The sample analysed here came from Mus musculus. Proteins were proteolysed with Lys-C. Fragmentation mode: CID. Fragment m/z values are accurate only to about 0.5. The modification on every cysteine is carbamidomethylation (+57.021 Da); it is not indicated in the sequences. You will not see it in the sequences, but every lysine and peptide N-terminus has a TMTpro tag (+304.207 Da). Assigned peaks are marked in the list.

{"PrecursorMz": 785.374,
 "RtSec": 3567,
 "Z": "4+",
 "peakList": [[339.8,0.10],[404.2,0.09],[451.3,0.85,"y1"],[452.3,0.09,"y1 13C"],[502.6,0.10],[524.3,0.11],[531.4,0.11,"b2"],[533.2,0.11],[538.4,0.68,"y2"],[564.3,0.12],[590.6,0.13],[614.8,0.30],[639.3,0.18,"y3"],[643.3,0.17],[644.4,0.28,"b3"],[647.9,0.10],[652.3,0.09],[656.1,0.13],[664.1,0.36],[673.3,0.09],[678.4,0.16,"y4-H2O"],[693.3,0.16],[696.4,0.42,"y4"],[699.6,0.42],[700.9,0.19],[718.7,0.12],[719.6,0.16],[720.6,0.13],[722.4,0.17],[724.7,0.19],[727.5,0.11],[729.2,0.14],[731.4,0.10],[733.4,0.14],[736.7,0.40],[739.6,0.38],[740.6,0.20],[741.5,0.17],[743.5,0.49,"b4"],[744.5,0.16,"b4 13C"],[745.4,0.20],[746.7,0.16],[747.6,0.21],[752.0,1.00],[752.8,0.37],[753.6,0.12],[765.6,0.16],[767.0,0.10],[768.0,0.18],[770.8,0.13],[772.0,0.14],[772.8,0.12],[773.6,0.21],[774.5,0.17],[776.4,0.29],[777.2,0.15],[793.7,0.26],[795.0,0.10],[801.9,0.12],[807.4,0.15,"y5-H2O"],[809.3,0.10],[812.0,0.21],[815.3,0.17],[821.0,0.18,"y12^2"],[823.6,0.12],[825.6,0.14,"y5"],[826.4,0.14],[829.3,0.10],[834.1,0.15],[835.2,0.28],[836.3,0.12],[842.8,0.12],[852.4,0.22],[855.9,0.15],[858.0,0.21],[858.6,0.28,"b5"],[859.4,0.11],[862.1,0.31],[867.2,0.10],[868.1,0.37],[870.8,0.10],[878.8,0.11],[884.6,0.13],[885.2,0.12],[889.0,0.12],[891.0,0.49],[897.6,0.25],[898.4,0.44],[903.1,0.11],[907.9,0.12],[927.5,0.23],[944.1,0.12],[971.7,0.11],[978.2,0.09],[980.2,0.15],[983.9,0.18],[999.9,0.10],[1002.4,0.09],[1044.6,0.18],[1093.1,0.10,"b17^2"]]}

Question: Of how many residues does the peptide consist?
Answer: It has 23 residues.

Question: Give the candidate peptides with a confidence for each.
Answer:
1. ILLVDS[+79.9663]PGM[+15.9949]GDGEDEQQEEGTSK (98%)

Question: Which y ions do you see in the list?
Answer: y1, y2, y3, y4, y5 and y12.